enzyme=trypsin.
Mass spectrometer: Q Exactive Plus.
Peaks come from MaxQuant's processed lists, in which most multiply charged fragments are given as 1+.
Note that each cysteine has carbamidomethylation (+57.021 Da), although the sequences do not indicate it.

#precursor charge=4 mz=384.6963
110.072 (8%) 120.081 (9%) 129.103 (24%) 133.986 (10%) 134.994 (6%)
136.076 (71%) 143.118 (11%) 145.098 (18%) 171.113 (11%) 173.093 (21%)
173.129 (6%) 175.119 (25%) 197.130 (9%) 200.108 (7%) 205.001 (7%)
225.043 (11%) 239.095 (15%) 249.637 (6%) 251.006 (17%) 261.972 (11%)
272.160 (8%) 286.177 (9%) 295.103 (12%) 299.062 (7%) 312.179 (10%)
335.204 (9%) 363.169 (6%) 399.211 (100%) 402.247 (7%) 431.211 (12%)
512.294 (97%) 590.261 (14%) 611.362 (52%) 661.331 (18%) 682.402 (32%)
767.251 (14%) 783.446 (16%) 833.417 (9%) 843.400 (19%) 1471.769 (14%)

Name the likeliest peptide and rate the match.
M[Oxidation]AKDAGYTAVISHR - almost certain

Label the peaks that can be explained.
[(175.119, "y1"), (312.179, "y2"), (399.211, "y3"), (200.108, "y3^2+"), (512.294, "y4"), (611.362, "y5"), (682.402, "y6"), (783.446, "y7"), (590.261, "b6"), (143.118, "int(AV-CO)"), (145.098, "int(TA-CO)"), (171.113, "int(AV)"), (173.093, "int(TA)"), (272.160, "int(TAV)"), (110.072, "immonium H"), (136.076, "immonium Y")]

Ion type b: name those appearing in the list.
b6.

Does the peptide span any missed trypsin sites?
1 in total, after K3.

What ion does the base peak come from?
m/z: 399.211 | Ion: y3 | Description: the last 3 residues (SHR), charge 1+

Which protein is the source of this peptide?
Enolase (eno, P0A6Q1), residues 358 to 371.